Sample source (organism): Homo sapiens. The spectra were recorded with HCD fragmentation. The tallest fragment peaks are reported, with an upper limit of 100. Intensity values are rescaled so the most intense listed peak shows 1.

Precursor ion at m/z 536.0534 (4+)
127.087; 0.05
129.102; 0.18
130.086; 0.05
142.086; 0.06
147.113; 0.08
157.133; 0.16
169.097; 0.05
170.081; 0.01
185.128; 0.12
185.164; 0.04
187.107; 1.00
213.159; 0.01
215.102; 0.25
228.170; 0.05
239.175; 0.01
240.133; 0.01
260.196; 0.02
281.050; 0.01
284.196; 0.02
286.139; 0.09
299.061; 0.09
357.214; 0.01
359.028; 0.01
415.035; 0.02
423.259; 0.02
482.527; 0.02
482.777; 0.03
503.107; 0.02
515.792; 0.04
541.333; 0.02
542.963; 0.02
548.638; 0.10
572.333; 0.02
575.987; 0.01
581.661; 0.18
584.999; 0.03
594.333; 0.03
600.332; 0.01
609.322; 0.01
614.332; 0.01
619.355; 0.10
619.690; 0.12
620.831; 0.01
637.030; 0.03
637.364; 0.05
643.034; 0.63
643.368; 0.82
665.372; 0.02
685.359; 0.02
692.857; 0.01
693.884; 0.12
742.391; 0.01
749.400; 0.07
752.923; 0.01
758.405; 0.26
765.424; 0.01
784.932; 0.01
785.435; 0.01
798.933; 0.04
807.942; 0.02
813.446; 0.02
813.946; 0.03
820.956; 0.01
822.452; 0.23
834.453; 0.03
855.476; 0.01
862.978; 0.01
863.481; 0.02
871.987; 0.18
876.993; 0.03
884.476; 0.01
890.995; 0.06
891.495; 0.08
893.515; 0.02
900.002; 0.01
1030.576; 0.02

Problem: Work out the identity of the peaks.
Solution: y1+ +K 147.113, y2+ +I 260.196, y3+ +Y 423.259, y5+ +GE 609.322, y6+ +R 765.424, y7+ +K 893.515, y8+ +H 1030.576, y8++ 515.792, y9++ +L 572.333, y10++ +W 665.372, y11++ +G 693.884, y12++ +E 758.405, y13++ +K 822.452, y13+++ 548.638, y14++ +V 871.987, y14+++ 581.661, y15+++ +I 619.355, y16+++ +A 643.034, y16++++ 482.527, b2+ +DV 215.102, b3+ +A 286.139, y1-H2O+ 129.102, y1-NH3+ 130.086, y12-H2O++ 749.400, y13-H2O++ 813.446, y13-NH3++ 813.946, y14-H2O++ 862.978, y14-NH3++ 863.481, a2+ 187.107, int(AI-CO) 157.133, int(AI) 185.128, int(IV-CO) 185.164, int(IV) 213.159, int(VK) 228.170, int(VAI) 284.196, int(VKE) 357.214, y16++++ isotope 482.777, y15+++ isotope 619.690, y16+++ isotope 643.368

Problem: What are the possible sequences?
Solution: DVAIVKEGWLHKRGEYIK
Assignment confidence: 99%
Other possibilities: none